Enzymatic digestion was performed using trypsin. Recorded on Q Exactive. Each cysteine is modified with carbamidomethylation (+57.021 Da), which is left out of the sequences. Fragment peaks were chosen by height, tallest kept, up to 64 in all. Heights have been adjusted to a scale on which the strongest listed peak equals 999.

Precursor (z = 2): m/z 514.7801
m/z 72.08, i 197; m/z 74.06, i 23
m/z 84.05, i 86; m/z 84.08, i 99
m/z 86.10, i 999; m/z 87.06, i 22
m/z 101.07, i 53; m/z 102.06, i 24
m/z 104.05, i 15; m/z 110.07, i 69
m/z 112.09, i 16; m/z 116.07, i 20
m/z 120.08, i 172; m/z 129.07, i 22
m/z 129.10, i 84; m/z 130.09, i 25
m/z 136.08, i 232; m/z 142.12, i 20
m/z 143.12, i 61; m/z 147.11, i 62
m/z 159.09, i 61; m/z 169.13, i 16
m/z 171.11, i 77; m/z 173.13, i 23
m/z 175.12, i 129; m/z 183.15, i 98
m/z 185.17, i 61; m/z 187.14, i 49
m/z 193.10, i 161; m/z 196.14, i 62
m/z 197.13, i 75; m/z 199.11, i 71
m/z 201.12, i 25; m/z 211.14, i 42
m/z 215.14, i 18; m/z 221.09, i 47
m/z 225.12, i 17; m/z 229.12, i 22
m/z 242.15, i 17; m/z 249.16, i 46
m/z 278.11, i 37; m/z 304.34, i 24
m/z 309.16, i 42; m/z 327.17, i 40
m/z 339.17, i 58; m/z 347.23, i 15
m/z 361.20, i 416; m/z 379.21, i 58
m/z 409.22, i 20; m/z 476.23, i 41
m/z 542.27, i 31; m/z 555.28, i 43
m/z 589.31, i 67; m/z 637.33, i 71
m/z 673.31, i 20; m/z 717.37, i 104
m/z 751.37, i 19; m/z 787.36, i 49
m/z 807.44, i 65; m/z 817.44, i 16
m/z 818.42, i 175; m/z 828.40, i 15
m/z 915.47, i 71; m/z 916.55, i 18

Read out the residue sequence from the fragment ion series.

In neutral form, the 2+ precursor at m/z 514.7801 has a mass of 1027.546 Da.

y fragments, read from the C-terminus, starting with one water and one proton (19.018):
y1 175.12: +156.10 = R
y2 361.20: +186.08 = W
y3 476.23: +115.03 = D
y4 589.31: +113.08 = L/I
y5 717.37: +128.06 = Q
y6 818.42: +101.05 = T
y7 915.47: +97.05 = P
From the end of the y ladder to the whole peptide (MH+): 113.08 = L/I

Result: IPTQLDWR, 1027.545 Da (calculated). The masses do not tell L from I, so that choice is not read from the ladders.

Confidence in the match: high, 99%
Peak labels: 175.12 = y1+ +R, 361.20 = y2+ +W, 476.23 = y3+ +D, 589.31 = y4+ +L, 717.37 = y5+ +Q, 818.42 = y6+ +T, 915.47 = y7+ +P, 211.14 = b2+ +IP, 183.15 = a2+, 171.11 = internal-PT-CO, 199.11 = internal-PT, 201.12 = internal-LD-CO, 229.12 = internal-LD, 242.15 = internal-QL, 309.16 = internal-PTQ-H2O, 327.17 = internal-PTQ, 555.28 = internal-PTQLD, 74.06 = imm(T), 84.05 = imm(Q-NH3), 86.10 = imm(L/I), 101.07 = imm(Q), 112.09 = imm(R-NH3), 159.09 = imm(W)